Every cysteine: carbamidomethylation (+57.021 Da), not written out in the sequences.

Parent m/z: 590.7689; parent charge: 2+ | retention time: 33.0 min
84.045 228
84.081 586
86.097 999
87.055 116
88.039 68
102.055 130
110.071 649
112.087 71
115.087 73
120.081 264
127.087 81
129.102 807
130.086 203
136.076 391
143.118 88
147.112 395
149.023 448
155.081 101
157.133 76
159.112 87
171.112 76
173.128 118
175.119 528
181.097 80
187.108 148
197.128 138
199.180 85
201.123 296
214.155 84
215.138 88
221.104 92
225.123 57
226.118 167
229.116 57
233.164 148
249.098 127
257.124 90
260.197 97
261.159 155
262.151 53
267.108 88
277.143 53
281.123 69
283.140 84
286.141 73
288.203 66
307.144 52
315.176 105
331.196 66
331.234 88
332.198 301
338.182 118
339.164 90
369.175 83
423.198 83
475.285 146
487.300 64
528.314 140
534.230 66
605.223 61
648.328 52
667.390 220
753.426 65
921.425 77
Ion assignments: imm. E-H2O (84.05); imm. K-NH3 (84.08); imm. L/I (86.10); imm. N (87.06); imm. D (88.04); imm. E (102.06); y1-H2O (129.10); y1-NH3 (130.09); y1 (147.11); a2 (201.12); b2 (229.12); y2 (307.14); y9^2 (534.23)
Proposed sequence: LDEM[Oxidation]AINACK
Certainty: good, 90%
Mods: oxidation on M4; Chemical formula: C47H81N13O18S2; Monoisotopic mass: 1179.5264 Da; Matched intensity: 37%; Cleavages seen: 4 of 9; Protein: Aldedh domain-containing protein (G4VAZ9); Location: 66-75; Organism: Schistosoma mansoni; Neutral mass: 1179.523 Da; Order taken from the database: E3-A8

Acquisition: The sample originates from Schistosoma mansoni. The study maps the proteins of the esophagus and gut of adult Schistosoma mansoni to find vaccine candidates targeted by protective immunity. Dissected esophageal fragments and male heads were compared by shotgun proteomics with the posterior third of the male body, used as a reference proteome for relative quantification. Sample details: material: male head; time: adult, 45 days after mouse infection; sex: male. The enzyme used for digestion was trypsin.